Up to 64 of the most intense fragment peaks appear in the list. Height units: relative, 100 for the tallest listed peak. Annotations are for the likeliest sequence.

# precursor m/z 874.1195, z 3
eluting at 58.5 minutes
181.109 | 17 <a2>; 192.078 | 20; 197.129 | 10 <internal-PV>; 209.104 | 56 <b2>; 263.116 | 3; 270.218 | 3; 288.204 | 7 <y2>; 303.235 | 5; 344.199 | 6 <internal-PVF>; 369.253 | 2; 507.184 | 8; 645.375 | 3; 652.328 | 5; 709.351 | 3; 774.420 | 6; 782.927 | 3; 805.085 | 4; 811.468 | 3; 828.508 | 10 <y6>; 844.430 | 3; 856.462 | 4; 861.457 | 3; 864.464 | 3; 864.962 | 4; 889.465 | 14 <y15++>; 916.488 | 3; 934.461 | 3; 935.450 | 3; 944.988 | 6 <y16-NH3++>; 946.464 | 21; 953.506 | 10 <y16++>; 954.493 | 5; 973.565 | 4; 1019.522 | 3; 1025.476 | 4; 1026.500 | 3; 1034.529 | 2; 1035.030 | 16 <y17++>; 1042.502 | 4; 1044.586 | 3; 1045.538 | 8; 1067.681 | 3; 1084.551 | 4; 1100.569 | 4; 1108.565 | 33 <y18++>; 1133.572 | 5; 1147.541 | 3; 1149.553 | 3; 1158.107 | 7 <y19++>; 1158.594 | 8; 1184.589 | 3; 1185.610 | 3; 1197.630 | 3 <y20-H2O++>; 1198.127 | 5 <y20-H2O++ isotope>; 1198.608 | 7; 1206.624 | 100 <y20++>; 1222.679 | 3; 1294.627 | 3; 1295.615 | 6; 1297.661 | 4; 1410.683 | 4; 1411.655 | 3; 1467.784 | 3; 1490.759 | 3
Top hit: AHPVFYQGTYSQALNDAK(prop)RELR (35%)

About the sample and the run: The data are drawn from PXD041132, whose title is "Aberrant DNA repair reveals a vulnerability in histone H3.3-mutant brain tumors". The sample comes from Homo sapiens. The proteins underwent trypsin digestion. MS/MS on Q Exactive HF, fragmentation by HCD.